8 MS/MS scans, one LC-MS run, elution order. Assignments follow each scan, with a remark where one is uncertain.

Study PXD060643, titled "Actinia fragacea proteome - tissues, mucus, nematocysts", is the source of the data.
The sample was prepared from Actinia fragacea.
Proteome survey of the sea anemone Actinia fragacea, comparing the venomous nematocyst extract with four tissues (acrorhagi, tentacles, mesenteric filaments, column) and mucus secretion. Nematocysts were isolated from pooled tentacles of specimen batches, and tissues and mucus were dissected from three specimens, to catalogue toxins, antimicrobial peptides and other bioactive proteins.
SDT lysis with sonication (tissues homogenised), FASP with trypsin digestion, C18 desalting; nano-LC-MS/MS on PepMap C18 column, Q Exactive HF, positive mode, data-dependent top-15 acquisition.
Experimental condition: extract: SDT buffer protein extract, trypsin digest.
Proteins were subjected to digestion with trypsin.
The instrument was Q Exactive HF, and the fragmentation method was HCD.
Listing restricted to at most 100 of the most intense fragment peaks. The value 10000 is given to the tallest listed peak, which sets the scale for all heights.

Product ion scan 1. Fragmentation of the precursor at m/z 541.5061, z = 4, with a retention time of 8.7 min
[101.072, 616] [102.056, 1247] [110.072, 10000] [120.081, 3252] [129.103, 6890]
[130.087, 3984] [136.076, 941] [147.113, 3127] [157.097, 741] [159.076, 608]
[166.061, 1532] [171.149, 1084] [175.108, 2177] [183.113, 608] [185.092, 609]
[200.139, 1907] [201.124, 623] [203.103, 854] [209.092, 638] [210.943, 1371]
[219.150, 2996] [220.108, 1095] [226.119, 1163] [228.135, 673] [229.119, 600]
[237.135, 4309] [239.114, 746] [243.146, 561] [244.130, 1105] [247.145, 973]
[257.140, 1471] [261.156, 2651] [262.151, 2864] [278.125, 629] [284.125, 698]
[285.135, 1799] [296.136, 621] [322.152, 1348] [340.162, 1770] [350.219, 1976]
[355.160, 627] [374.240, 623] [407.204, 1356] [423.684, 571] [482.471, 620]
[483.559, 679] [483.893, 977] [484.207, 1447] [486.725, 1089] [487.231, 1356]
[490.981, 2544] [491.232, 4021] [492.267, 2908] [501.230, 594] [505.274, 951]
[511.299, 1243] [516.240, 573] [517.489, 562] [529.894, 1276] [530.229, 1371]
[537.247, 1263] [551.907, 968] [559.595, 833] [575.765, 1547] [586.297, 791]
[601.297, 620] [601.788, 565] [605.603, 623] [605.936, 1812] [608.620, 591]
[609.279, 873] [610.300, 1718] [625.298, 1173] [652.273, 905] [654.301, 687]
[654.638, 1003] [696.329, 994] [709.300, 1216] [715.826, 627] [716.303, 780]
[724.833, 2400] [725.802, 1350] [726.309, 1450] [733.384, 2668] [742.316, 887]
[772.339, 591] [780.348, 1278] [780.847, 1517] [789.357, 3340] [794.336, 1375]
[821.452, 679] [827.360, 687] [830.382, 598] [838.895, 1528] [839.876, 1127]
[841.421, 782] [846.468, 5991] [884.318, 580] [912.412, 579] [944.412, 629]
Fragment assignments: 147.113: y1 +K; 261.156: y2 +N; 374.240: y3 +I; 511.299: y4 +H; 610.300: y10++; 407.204: y10+++; 696.329: y12++ +GD; 724.833: y13++ +G; 483.559: y13+++; 789.357: y14++ +E; 838.895: y15++ +V; 559.595: y15+++; 608.620: y16+++ +F; 654.301: y17+++ +H; 490.981: y17++++; 516.240: y18++++ +T; 203.103: b2 +TT; 340.162: b3 +H; 487.231: b4 +F; 586.297: b5 +V; 944.412: b9; 129.103: y1-H2O; 130.087: y1-NH3; 243.146: y2-H2O; 244.130: y2-NH3; 601.297: y10-H2O++; 601.788: y10-NH3++; 715.826: y13-H2O++; 780.348: y14-H2O++; 780.847: y14-NH3++; 830.382: y15-NH3++; 185.092: b2-H2O; 322.152: b3-H2O; 175.108: a2; 537.247: precursor-NH3++++; 102.056: Imm-E; 110.072: Imm-H; 120.081: Imm-F; 483.893: y13+++ isotope; 491.232: y17++++ isotope; 654.638: y17+++ isotope
Best hit: TTHFVEGGDHGNREDHINK
Confidence in the match: 0.99
Formula: C90H135N31O32 | Backbone bonds with an ion: 12 of 18 | Observed mass: 2161.995 Da | Order not shown by the fragments: G8-D9, H10-D15

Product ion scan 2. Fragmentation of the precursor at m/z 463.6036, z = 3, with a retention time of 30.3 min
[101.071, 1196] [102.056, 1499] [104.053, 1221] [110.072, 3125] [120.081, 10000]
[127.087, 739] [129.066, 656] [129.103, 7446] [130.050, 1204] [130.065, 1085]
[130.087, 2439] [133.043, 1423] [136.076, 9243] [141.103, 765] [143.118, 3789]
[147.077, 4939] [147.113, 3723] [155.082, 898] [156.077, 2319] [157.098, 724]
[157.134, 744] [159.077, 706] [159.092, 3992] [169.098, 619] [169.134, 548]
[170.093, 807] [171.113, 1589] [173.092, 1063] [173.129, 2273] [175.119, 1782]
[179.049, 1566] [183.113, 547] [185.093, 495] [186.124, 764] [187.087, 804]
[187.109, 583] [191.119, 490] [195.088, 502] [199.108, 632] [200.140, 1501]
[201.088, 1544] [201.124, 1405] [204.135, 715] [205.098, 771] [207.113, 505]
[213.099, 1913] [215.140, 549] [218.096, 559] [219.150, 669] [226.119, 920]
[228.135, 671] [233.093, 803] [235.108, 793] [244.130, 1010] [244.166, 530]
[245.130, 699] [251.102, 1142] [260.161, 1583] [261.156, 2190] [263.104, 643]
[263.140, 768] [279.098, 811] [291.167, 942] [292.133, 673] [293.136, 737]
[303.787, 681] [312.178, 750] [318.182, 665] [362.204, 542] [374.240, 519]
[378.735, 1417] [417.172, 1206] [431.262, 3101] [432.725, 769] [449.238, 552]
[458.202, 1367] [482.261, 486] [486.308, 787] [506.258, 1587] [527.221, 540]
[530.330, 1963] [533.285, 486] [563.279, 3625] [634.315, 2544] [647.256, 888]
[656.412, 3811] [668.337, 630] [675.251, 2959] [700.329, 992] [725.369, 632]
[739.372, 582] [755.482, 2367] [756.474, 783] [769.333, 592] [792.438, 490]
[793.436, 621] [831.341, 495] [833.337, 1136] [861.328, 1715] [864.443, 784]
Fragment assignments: 147.113: y1 +K; 204.135: y2 +G; 291.167: y3 +S; 362.204: y4 +A; 449.238: y5 +S; 506.258: y6 +G; 563.279: y7 +G; 634.315: y8 +A; 486.308: b4; 656.412: b6 +IG; 755.482: b7 +V; 129.103: y1-H2O; 130.087: y1-NH3; 186.124: y2-H2O; 187.109: y2-NH3; 173.092: y4-NH3++; 228.135: int GVA; 120.081: Imm-F
Best hit: KPFIIGVAGGSASGK
Confidence in the match: 0.99
Formula: C63H105N17O18 | Backbone bonds with an ion: 10 of 14 | Observed mass: 1387.789 Da | Order not shown by the fragments: K1-I4, I5-G6
Probable co-eluting peptide: DRADC[+57.0215]GWVGINK (3+), giving 261.156: y2; 374.240: y3; 431.262: y4; 458.202: b4; 530.330: y5; 675.251: b6; 861.328: b7

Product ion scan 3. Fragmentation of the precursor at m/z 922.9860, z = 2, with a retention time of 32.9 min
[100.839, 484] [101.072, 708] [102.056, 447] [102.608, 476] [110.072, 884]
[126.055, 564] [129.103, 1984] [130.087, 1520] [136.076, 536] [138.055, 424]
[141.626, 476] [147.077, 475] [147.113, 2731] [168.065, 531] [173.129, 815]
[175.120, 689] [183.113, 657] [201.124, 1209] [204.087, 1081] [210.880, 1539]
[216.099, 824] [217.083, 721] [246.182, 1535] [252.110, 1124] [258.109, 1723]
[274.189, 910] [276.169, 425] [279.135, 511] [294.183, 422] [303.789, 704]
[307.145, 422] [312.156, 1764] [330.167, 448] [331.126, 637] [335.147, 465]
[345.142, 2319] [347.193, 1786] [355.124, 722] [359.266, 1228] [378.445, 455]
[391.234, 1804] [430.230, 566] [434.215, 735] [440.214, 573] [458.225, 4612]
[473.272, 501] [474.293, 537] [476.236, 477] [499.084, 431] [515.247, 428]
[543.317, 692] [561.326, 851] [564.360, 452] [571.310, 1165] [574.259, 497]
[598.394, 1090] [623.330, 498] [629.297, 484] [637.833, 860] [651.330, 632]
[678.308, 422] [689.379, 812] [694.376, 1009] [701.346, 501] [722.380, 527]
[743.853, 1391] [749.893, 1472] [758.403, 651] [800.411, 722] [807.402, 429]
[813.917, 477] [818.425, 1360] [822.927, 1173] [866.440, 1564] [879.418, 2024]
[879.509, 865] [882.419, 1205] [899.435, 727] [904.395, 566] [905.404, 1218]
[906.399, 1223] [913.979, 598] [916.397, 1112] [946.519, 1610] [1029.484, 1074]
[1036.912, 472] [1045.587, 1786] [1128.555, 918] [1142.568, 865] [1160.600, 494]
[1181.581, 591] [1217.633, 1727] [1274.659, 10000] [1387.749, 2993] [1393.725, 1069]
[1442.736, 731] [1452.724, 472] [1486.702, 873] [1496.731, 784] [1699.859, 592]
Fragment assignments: 147.113: y1 +K; 246.182: y2 +V; 359.266: y3 +L; 474.293: y4 +D; 561.326: y5 +S; 689.379: y6 +Q; 818.425: y7 +E; 946.519: y8 +K; 1045.587: y9 +V; 1160.600: y10 +D; 1217.633: y11 +G; 1274.659: y12 +G; 637.833: y12++; 1387.749: y13 +I; 694.376: y13++; 758.403: y14++ +Q; 822.927: y15++ +E; 866.440: y16++ +S; 201.124: b2 +IS; 330.167: b3 +E; 458.225: b4 +Q; 571.310: b5 +I; 899.435: b9; 1486.702: b14; 743.853: b14++; 129.103: y1-H2O; 130.087: y1-NH3; 543.317: y5-H2O; 749.893: y14-NH3++; 813.917: y15-H2O++; 183.113: b2-H2O; 312.156: b3-H2O; 440.214: b4-H2O; 882.419: b9-NH3; 173.129: a2; 430.230: a4; 913.979: precursor-H2O++; 216.099: int QS; 217.083: int SE; 258.109: int EQ; 331.126: int QSD; 345.142: int SEQ; 101.072: Imm-Q; 102.056: Imm-E
Best hit: ISEQIGGDVKEQSDLVK
Confidence in the match: 0.99
Formula: C78H133N21O30 | Backbone bonds with an ion: 16 of 16 | Observed mass: 1843.957 Da | Order not shown by the fragments: none

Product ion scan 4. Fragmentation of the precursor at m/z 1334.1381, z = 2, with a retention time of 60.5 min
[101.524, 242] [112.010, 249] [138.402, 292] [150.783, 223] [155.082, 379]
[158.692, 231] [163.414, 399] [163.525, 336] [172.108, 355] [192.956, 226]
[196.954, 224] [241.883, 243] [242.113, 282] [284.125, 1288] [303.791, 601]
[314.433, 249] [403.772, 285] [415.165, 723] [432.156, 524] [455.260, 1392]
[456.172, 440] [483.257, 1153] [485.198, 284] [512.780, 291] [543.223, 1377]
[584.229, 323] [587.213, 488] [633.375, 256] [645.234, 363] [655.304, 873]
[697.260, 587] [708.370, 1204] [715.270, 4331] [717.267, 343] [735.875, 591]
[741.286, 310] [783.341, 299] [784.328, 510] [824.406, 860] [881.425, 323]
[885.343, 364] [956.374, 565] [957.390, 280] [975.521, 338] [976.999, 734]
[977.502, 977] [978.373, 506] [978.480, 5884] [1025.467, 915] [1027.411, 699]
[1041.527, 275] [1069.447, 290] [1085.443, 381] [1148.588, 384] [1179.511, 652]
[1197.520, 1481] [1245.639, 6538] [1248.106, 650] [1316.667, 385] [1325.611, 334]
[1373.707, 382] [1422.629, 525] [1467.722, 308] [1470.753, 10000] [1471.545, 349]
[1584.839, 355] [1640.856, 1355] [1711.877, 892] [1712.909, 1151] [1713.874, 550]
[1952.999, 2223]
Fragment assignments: 824.406: y8; 881.425: y9 +G; 978.480: y10 +P; 1148.588: y12 +GL; 1245.639: y13 +P; 1316.667: y14 +A; 1373.707: y15 +G; 1470.753: y16 +P; 735.875: y16++; 1640.856: y18 +GL; 1711.877: y19 +A; 1952.999: y22 +P[+15.9949]GA; 976.999: y22++; 1248.106: y28++; 456.172: b5; 587.213: b6 +M; 715.270: b8 +GA; 885.343: b10 +P[+15.9949]G; 956.374: b11 +A; 1027.411: b12 +A; 1197.520: b14 +GL; 1422.629: b17 +PGA; 697.260: b8-H2O; 1179.511: b14-H2O; 242.113: a3; 1325.611: precursor-NH3++; 155.082: int PG; 284.125: int PGE; 415.165: int PGEM; 483.257: int P[+15.9949]GAAGL; 543.223: int PGEMGA; 977.502: y22++ isotope
Best hit: GDPGEMGAP[+15.9949]GAAGLPGAPGLPGPPGPM[+15.9949]GPR
Confidence in the match: 0.95
Formula: C114H179N33O37S2 | Backbone bonds with an ion: 15 of 29 | Observed mass: 2666.262 Da | Order not shown by the fragments: G1-D2, P3-E5, G7-A8, P9-G10, G13-L14, G19-L20, P23-R30

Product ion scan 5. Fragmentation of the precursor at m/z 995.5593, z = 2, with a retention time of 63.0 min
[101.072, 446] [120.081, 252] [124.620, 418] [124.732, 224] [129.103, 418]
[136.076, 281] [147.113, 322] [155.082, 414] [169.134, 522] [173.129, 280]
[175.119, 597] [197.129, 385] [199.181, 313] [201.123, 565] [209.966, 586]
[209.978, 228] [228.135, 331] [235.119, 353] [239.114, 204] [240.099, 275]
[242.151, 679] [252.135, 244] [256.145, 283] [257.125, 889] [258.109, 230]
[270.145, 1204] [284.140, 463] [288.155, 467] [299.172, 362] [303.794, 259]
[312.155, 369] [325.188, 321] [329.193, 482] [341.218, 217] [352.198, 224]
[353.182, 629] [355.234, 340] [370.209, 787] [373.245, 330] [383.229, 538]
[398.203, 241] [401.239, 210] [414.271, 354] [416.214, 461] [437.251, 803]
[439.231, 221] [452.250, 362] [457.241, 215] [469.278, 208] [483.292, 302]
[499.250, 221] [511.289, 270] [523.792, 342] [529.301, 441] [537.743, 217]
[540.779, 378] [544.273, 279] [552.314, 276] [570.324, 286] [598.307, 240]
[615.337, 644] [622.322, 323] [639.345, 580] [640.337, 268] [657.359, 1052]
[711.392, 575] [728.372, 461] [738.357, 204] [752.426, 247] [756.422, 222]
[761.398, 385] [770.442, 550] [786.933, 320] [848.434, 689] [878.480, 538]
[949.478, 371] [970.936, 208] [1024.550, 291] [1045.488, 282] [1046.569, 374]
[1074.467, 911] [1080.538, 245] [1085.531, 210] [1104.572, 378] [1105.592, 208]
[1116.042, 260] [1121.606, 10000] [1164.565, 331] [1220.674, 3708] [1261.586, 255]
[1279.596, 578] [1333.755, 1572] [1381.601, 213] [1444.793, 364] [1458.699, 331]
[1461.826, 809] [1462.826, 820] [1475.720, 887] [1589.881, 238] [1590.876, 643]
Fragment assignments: 175.119: y1 +R; 598.307: y5; 711.392: y6 +L; 1024.550: y9 +ALE; 1121.606: y10 +P; 1220.674: y11 +V; 1333.755: y12 +I; 1461.826: y13 +Q; 1589.881: y14 +Q; 201.123: b2 +IS; 288.155: b3 +S; 401.239: b4 +I; 529.301: b5 +Q; 657.359: b6 +Q; 770.442: b7 +I; 1104.572: y10-NH3; 1444.793: y13-NH3; 786.933: y14-NH3++; 270.145: b3-H2O; 383.229: b4-H2O; 511.289: b5-H2O; 639.345: b6-H2O; 640.337: b6-NH3; 752.426: b7-H2O; 173.129: a2; 373.245: a4; 169.134: int VP-CO; 197.129: int VP; 239.114: int TH; 242.151: int IQ; 257.125: int QQ; 299.172: int LAN; 341.218: int QIV; 370.209: int IQQ; 416.214: int SSIQ; 457.241: int SIQQ; 469.278: int QQIV; 483.292: int IQQI; 101.072: Imm-Q; 1462.826: y13 isotope
Best hit: ISSIQQIVPALELANTHR
Confidence in the match: 0.99
Formula: C87H148N26O27 | Backbone bonds with an ion: 11 of 17 | Observed mass: 1989.104 Da | Order not shown by the fragments: I1-S2, A10-E12, A14-H17

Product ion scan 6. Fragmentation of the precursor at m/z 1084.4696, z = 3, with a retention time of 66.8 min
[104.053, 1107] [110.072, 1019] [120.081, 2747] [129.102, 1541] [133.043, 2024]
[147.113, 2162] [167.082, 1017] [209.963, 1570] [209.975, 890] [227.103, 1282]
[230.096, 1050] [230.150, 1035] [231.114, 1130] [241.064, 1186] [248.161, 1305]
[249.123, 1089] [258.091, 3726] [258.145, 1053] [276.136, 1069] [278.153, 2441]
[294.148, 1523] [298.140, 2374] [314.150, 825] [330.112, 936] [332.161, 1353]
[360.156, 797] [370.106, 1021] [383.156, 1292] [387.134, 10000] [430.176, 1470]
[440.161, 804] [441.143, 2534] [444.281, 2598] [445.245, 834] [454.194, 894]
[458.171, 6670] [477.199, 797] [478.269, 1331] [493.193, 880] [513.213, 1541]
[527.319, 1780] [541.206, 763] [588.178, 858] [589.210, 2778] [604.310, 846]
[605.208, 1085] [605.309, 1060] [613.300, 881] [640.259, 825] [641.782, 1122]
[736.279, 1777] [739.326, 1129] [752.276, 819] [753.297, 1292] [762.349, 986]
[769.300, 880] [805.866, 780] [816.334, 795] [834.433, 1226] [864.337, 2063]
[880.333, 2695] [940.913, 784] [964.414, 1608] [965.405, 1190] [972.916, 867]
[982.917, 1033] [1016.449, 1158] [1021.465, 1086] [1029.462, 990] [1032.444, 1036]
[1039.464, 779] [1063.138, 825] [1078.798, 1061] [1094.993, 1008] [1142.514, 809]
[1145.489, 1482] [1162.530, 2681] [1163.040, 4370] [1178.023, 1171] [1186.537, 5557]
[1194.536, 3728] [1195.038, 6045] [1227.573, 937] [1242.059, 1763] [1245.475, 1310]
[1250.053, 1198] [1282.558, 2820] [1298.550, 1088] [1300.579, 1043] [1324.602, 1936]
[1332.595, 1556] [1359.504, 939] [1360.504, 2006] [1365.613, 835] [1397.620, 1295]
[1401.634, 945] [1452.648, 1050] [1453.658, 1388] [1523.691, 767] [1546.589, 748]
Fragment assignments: 147.113: y1 +K; 278.153: y2 +M; 478.269: y4 +SI; 1016.449: y8; 1145.489: y9 +E; 1282.558: y10 +H; 641.782: y10++; 1452.648: y12 +GI; 1523.691: y13 +A; 762.349: y13++; 805.866: y14++ +S; 964.414: y17++ +GME; 1186.537: y21++; 1397.620: y24++ +M[+15.9949]FQ; 258.091: b2 +C[+57.0215]P; 387.134: b3 +E; 458.171: b4 +A; 605.208: b5 +M[+15.9949]; 752.276: b6 +F; 880.333: b7 +Q; 129.102: y1-H2O; 1178.023: y21-NH3++; 1242.059: y22-NH3++; 1365.613: y24-CH4SO++; 440.161: b4-H2O; 541.206: b5-CH4SO; 816.334: b7-CH4SO; 133.043: a1; 230.096: a2; 430.176: a4; 1063.138: precursor-CH4SO+++; 1078.798: precursor-NH3+++; 298.140: int PEA; 314.150: int PSF-H2O; 332.161: int PSF; 445.245: int PSFL; 104.053: Imm-M; 110.072: Imm-H; 120.081: Imm-F; 1453.658: y12 isotope
Best hit: C[+57.0215]PEAM[+15.9949]FQPSFLGMESAGIHETC[+57.0215]YNSIMK
Confidence in the match: 0.60
Runners-up: C[+57.0215]PEAMFQPSFLGM[+15.9949]ESAGIHETC[+57.0215]YNSIMK - 0.40
The peaks do not settle the modification site.
Observed mass: 3250.387 Da

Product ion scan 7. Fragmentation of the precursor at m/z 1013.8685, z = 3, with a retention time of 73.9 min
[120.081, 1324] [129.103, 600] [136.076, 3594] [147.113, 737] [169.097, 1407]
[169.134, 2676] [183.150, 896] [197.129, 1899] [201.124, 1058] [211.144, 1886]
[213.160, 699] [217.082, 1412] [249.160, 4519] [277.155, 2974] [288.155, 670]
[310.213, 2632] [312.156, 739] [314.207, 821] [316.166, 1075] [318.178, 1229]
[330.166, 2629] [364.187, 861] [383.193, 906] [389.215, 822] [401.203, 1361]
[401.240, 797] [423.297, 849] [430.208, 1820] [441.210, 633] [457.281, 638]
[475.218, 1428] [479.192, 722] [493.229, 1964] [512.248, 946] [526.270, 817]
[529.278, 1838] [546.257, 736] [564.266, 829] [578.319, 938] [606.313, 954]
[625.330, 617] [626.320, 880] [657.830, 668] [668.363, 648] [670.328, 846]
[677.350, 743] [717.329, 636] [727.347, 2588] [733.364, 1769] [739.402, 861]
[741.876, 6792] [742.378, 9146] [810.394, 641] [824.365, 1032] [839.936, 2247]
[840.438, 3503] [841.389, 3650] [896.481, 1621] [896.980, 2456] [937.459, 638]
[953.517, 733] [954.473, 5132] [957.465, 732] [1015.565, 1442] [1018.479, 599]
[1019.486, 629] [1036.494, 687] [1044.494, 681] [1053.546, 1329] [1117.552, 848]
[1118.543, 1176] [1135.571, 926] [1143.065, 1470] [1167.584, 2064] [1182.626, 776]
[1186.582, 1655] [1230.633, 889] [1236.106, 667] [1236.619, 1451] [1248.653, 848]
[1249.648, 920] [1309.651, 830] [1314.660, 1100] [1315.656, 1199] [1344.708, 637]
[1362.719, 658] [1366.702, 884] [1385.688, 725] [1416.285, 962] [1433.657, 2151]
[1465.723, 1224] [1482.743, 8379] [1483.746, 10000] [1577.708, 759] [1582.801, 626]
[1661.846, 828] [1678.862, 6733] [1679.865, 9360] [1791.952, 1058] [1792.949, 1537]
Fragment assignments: 147.113: y1 +K; 318.178: y3 +GN; 389.215: y4 +A; 526.270: y5 +H; 670.328: y7 +GS; 727.347: y8 +G; 841.389: y9 +N; 954.473: y10 +I; 1053.546: y11 +V; 1167.584: y12 +N; 1314.660: y13 +F; 657.830: y13++; 1385.688: y14 +A; 1482.743: y15 +P; 741.876: y15++; 1678.862: y17 +PV; 839.936: y17++; 1791.952: y18 +L; 896.481: y18++; 277.155: b2 +YI; 364.187: b3 +S; 493.229: b4 +E; 606.313: b5 +L; 677.350: b6 +A; 1036.494: b10; 1135.571: b11 +V; 1248.653: b12 +I; 129.103: y1-H2O; 824.365: y9-NH3; 937.459: y10-NH3; 1465.723: y15-NH3; 733.364: y15-NH3++; 1661.846: y17-NH3; 475.218: b4-H2O; 1018.479: b10-H2O; 1117.552: b11-H2O; 1118.543: b11-NH3; 1230.633: b12-H2O; 1344.708: b13-NH3; 249.160: a2; 578.319: a5; 169.097: int PA; 169.134: int PV-CO; 183.150: int LP-CO; 197.129: int PV; 201.124: int IS; 211.144: int LP; 213.160: int VI; 217.082: int SE; 288.155: int STV; 310.213: int LPV; 312.156: int ISE-H2O; 314.207: int TVI; 316.166: int PAF; 330.166: int ISE; 401.203: int SELA; 401.240: int STVI; 423.297: int VILP; 430.208: int PAFN; 529.278: int PAFNV; 120.081: Imm-F; 136.076: Imm-Y; 742.378: y15++ isotope; 840.438: y17++ isotope; 896.980: y18++ isotope; 1019.486: b10-H2O isotope; 1249.648: b12 isotope; 1315.656: y13 isotope; 1483.746: y15 isotope; 1679.865: y17 isotope; 1792.949: y18 isotope
Best hit: YISELAGNSTVILPVPAFNVINGGSHAGNK
Confidence in the match: 0.99
Formula: C136H215N37O42 | Backbone bonds with an ion: 22 of 29 | Observed mass: 3038.584 Da | Order not shown by the fragments: Y1-I2, G7-T10, P14-V15, G24-S25, G28-N29

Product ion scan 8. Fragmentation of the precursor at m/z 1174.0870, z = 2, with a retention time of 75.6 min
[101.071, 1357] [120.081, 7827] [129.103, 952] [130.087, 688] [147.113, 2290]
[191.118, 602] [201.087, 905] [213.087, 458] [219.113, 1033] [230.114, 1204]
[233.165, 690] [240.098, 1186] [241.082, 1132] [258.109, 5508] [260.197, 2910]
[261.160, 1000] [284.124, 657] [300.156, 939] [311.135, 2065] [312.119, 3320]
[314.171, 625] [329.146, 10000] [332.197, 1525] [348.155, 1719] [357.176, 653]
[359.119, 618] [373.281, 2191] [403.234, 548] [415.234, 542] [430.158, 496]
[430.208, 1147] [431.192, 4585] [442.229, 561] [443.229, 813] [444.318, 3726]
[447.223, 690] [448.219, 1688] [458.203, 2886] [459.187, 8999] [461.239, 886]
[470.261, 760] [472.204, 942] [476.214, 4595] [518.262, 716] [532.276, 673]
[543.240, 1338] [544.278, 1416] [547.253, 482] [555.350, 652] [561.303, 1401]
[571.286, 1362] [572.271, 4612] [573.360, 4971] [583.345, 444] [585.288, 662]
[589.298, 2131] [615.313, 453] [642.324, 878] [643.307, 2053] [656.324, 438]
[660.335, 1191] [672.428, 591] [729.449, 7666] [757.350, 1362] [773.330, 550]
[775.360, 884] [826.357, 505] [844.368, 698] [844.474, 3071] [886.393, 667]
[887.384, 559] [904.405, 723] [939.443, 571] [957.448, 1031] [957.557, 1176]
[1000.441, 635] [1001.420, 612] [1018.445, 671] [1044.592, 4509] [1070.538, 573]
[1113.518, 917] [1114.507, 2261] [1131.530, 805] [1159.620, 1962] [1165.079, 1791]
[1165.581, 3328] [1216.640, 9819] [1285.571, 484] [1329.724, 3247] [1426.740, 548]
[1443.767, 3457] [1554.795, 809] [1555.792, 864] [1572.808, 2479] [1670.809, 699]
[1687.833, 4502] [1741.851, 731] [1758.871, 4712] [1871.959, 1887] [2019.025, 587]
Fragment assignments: 147.113: y1 +K; 260.197: y2 +I; 373.281: y3 +L; 444.318: y4 +A; 573.360: y5 +E; 672.428: y6 +V; 729.449: y7 +G; 844.474: y8 +D; 957.557: y9 +L; 1044.592: y10 +S; 1159.620: y11 +D; 1216.640: y12 +G; 1329.724: y13 +L; 1443.767: y14 +N; 1572.808: y15 +E; 1687.833: y16 +D; 1758.871: y17 +A; 1871.959: y18 +L; 2019.025: y19 +F; 258.109: b2 +QE; 329.146: b3 +A; 476.214: b4 +F; 589.298: b5 +L; 660.335: b6 +A; 775.360: b7 +D; 904.405: b8 +E; 1018.445: b9 +N; 1131.530: b10 +L; 129.103: y1-H2O; 130.087: y1-NH3; 555.350: y5-H2O; 1426.740: y14-NH3; 1554.795: y15-H2O; 1555.792: y15-NH3; 1670.809: y16-NH3; 1741.851: y17-NH3; 240.098: b2-H2O; 241.082: b2-NH3; 311.135: b3-H2O; 312.119: b3-NH3; 458.203: b4-H2O; 459.187: b4-NH3; 571.286: b5-H2O; 572.271: b5-NH3; 642.324: b6-H2O; 643.307: b6-NH3; 757.350: b7-H2O; 886.393: b8-H2O; 887.384: b8-NH3; 1000.441: b9-H2O; 1001.420: b9-NH3; 1113.518: b10-H2O; 1114.507: b10-NH3; 1285.571: b12-H2O; 101.071: a1; 230.114: a2; 448.219: a4; 561.303: a5; 1165.079: precursor-H2O++; 1165.581: precursor-NH3++; 191.118: int AF-CO; 201.087: int EA; 219.113: int AF; 233.165: int FL-CO; 261.160: int FL; 300.156: int LAD; 314.171: int EAL; 332.197: int AFL; 348.155: int EAF; 357.176: int ENL; 359.119: int DEN; 403.234: int AFLA; 430.158: int ADEN; 447.223: int FLAD; 461.239: int EAFL; 472.204: int DENL; 120.081: Imm-F
Best hit: QEAFLADENLGDSLDGVEALIK
Confidence in the match: 0.99
Formula: C102H163N25O38 | Backbone bonds with an ion: 20 of 21 | Observed mass: 2346.159 Da | Order not shown by the fragments: Q1-E2